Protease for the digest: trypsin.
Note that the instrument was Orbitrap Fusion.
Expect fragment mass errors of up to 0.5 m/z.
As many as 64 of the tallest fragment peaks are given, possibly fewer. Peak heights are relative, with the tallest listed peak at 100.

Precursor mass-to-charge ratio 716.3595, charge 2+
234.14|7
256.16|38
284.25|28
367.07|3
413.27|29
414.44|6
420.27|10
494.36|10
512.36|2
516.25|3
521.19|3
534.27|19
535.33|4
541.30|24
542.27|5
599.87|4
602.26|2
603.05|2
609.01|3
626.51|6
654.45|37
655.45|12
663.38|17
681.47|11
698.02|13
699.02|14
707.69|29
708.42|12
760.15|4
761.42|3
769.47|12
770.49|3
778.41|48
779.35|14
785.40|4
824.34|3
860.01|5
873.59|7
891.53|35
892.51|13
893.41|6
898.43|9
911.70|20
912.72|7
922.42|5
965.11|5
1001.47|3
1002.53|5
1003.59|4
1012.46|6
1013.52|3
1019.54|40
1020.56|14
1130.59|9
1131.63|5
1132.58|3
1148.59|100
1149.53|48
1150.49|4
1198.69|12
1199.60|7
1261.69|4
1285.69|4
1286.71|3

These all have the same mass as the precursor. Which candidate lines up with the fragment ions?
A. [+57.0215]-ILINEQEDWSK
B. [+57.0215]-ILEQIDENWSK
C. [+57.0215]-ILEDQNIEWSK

[+57.0215]-ILEQIDENWSK (B).

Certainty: 0.90
Fragment assignments: y9+ at 1148.59 | y9+ isotope at 1149.53 | y6+ at 778.41 | y8+ at 1019.54 | a2+ at 256.16 | b5+ at 654.45 | y7+ at 891.53 | prec-H2O++ at 707.69 | b3+ at 413.27 | b2+ at 284.25 | b4+ at 541.30 | y4+ at 534.27 | y5+ at 663.38 | y8+ isotope at 1020.56 | y6+ isotope at 779.35 | y7+ isotope at 892.51 | b5+ isotope at 655.45 | b6+ at 769.47 | b9+ at 1198.69 | y3+ at 420.27 | b7+ at 898.43 | y9-H2O+ at 1130.59 | y7-H2O+ at 873.59 | b9+ isotope at 1199.60 | y2+ at 234.14 | b8+ at 1012.46 | a5+ at 626.51 | b3+ isotope at 414.44 | y8-NH3+ at 1002.53 | b4+ isotope at 542.27 | y10+ at 1261.69 | y4+ isotope at 535.33 | b10+ at 1285.69 | y8-NH3+ isotope at 1003.59 | b8+ isotope at 1013.52 | y8-H2O+ at 1001.47 | y6-NH3+ at 761.42 | y4-H2O+ at 516.25 | b6+ isotope at 770.49 | b10+ isotope at 1286.71